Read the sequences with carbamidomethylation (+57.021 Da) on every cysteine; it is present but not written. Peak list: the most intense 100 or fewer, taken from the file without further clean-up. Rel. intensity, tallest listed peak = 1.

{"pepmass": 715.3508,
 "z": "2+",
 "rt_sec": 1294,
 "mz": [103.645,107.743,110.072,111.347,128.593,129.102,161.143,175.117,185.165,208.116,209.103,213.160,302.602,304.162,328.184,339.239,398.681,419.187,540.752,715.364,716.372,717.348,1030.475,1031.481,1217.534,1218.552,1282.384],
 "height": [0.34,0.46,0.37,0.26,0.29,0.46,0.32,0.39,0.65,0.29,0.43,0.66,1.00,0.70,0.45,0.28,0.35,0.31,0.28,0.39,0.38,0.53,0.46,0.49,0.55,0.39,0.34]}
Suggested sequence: VLDEQQQAVDER
ID confidence: 99%
Elemental formula: C58H96N18O24
Calculated monoisotopic mass: 1428.6845 Da
Matched intensity: 36%
Precursor neutral mass: 1428.687 Da
Order not shown by the fragments: V1-L2, E4-Q6, Q7-V9
Annotated peaks: 175.12 is y1; 304.16 is y2; 419.19 is y3; 717.35 is y6; 1217.53 is y10; 213.16 is b2; 328.18 is b3; 185.17 is a2

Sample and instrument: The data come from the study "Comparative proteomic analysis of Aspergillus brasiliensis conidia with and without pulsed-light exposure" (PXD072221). The origin of the sample is Aspergillus brasiliensis CBS 101740. Conditions of this sample: strain: CBS 101740; material: conidia; treatment: untreated control; dose: 0 J/cm2. Proteolytic enzyme: trypsin. The instrument was Q Exactive HF.